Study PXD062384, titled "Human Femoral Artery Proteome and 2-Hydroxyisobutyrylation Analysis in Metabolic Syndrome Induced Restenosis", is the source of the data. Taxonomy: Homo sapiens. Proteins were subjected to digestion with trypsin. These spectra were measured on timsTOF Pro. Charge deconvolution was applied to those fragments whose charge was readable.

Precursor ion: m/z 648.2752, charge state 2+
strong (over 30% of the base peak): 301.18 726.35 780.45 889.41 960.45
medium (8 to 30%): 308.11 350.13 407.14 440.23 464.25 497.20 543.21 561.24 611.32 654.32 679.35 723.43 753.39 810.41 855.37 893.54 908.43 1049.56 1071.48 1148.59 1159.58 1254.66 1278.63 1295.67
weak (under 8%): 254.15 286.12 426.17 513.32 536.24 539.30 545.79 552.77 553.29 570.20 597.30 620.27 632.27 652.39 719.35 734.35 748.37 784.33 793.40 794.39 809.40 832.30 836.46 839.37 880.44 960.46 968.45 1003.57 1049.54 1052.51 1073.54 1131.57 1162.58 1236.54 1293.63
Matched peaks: 301.18 is y3 +PGK | 464.25 is y4 +Y | 611.32 is y5 +F | 726.35 is y6 +D | 889.41 is y7 +Y | 960.45 is y8 +A | 1073.54 is y9 +L | 407.14 is b3 +C(cys)LA | 570.20 is b4 +Y | 832.30 is b6 +DF | 308.11 is a2 | 350.13 is internal AYD | 426.17 is internal YDF | 497.20 is internal AYDF
Interpretation: C(cys)LAYDFYPGK (very likely)
Modifications: cysteinylation on C1 | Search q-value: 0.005 | Species: Homo sapiens | Neutral mass: 1294.536 Da